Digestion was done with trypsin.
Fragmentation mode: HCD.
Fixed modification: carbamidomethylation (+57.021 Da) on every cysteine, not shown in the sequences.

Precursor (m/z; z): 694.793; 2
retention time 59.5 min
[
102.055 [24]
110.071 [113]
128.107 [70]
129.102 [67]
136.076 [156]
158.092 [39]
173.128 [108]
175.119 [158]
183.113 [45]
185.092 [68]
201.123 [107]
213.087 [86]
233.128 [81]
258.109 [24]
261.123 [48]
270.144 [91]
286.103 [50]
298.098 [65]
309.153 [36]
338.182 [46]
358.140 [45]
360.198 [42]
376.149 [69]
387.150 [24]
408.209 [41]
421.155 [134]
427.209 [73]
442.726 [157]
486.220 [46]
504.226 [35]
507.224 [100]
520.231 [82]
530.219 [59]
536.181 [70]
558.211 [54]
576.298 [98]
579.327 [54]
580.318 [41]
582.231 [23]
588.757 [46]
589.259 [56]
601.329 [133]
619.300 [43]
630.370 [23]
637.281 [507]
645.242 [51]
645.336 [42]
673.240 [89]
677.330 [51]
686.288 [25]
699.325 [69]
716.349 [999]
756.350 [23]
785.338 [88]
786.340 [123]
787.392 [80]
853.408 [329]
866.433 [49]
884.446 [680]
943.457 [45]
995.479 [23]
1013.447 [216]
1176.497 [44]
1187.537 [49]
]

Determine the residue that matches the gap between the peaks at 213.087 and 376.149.
A residue mass of 163.063, that of tyrosine (Y), matches the observed gap of 163.062.

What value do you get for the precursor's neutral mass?
Multiplying (m/z − 1.00728) by 2 gives a neutral mass of 1387.571 Da.

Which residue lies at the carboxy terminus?
R, arginine.

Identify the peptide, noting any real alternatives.
DPYCHPVCANR
Conf.: confident

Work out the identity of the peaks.
imm(H) = 110.071 | imm(Y) = 136.076 | y1-NH3 = 158.092 | y1 = 175.119 | a2 = 185.092 | b2 = 213.087 | PY-CO internal = 233.128 | PY internal = 261.123 | CH internal = 298.098 | b3-H2O = 358.140 | y3 = 360.198 | b3 = 376.149 | PYC internal = 421.155 | y7^2 = 427.209 | y8^2 = 507.224 | y4 = 520.231 | b4 = 536.181 | PYCH internal = 558.211 | y9^2 = 588.757 | y9^2 13C = 589.259 | y5 = 619.300 | y10^2 = 637.281 | a5 = 645.242 | b5 = 673.240 | precursor-NH3^2 = 686.288 | y6-NH3 = 699.325 | y6 = 716.349 | y7 = 853.408 | y8 = 1013.447 | y9 = 1176.497

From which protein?
General transcription factor 3C polypeptide 5 (GTF3C5, Q9Y5Q8), residues 68 to 78.

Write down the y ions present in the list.
y1, y3, y4, y5, y6, y7, y8, y9 and y10.

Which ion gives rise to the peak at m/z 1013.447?
The identity of the m/z 1013.447 peak is y8: the last 8 residues (CHPVCANR), charge 1+.